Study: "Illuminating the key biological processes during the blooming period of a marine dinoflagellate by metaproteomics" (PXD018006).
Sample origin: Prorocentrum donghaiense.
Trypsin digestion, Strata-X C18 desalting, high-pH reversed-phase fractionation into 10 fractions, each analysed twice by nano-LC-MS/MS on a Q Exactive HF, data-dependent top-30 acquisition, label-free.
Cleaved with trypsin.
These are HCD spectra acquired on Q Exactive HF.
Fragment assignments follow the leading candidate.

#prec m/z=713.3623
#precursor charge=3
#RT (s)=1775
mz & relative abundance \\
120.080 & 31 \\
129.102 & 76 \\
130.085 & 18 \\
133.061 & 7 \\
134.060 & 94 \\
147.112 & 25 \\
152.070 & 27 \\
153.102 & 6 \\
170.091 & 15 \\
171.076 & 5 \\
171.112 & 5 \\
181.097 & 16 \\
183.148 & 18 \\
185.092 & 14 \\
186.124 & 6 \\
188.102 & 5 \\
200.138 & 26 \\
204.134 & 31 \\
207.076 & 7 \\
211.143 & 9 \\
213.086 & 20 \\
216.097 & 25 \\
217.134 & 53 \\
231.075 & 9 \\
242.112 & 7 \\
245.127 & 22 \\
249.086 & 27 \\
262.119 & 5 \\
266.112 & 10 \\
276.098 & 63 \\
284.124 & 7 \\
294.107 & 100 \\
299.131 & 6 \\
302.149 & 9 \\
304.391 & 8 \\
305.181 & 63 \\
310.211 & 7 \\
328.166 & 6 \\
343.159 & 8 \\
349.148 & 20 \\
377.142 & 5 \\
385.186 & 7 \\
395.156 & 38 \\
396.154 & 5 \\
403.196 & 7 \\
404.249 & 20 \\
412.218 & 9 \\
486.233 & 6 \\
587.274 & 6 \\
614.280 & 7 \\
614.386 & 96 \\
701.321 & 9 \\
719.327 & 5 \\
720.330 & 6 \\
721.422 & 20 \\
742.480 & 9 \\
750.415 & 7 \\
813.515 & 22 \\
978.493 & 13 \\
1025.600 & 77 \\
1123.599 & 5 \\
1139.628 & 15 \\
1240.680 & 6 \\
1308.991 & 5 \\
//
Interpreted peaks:
  147.11 y1 +K
  204.13 y2 +G
  305.18 y3 +T
  404.25 y4 +V
  614.39 y6 +PI
  742.48 y7 +K
  813.52 y8 +A
  1025.60 y10 +PD
  1139.63 y11 +N
  1240.68 y12 +T
  750.42 y15^2+ +GTT
  129.10 y1-18
  130.09 y1-17
  186.12 y2-18
  284.12 PDA internal
  310.21 PIV internal
  412.22 PDAK internal
What it could be:
#1 YNTPYGTTTNPDAKPIVTGK, high
Backbone bonds with an ion: 11 of 19
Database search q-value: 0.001
Order taken from the database: Y1-Y5, G6-T8, P11-D12, P15-I16